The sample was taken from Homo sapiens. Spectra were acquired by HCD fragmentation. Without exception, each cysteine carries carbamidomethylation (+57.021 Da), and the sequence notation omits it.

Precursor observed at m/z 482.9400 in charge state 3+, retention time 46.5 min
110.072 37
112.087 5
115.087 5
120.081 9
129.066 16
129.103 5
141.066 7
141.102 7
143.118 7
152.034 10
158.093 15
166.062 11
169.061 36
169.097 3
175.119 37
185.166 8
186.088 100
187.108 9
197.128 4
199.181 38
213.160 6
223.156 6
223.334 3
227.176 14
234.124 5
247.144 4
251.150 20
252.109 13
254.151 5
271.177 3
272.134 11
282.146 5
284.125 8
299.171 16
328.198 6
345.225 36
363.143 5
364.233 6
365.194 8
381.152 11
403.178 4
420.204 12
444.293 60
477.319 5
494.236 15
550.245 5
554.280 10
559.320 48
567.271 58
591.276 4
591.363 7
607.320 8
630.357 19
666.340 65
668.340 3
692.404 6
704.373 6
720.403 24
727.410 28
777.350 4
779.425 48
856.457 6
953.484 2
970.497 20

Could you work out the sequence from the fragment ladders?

Precursor m/z = 482.9400, charge = 3+, neutral mass = 1445.798 Da.

Series: y; read from: C-terminus; start: water plus a proton (19.018):
y1 175.119: +156.101 = R
y3 345.225: +170.106 = a gap that fits A + V, or G + L/I (order open)
y4 444.293: +99.068 = V
y5 559.320: +115.027 = D
y6 630.357: +71.037 = A
y7 727.410: +97.053 = P
y8 856.457: +129.047 = E
y9 970.497: +114.040 = N
The whole peptide (MH+) lies 476.31 above the last y ion, matching an unread stretch

b series (read from the N-terminus; start 1.007, a proton):
b2 227.176: +226.169 = a mass that would fit L/I + L/I
b4 477.319: +250.143 = a gap that fits H + L/I (order open)
b5 591.363: +114.044 = N
b6 720.403: +129.040 = E

Reading, N- to C-terminus: {226.169}{250.143}NEPADV{170.106}R (unresolved stretches are given as masses).

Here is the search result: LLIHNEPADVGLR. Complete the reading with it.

The gap of 226.169 is LL, calculated 226.168.
The gap of 250.143 is IH, calculated 250.143.
The gap of 170.106 is GL, calculated 170.106.
Total: 1445.799 Da calculated, 1445.798 Da from the precursor.

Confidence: confident, 99%
Labelled peaks: 110.072 -> H immonium | 112.087 -> R-NH3 immonium | 141.102 -> internal PA-CO | 158.093 -> y1-NH3 | 169.097 -> internal PA | 175.119 -> y1 | 199.181 -> a2 | 223.156 -> internal IH-CO | 227.176 -> b2 | 251.150 -> internal IH | 252.109 -> internal HN | 271.177 -> y2-NH3 | 284.125 -> internal PAD | 328.198 -> y3-NH3 | 345.225 -> y3 | 363.143 -> internal HNE-H2O | 364.233 -> internal LIH | 365.194 -> internal IHN | 381.152 -> internal HNE | 444.293 -> y4 | 477.319 -> b4 | 494.236 -> internal IHNE | 554.280 -> y10++ | 559.320 -> y5 | 591.363 -> b5 | 630.357 -> y6 | 720.403 -> b6 | 727.410 -> y7 | 856.457 -> y8 | 970.497 -> y9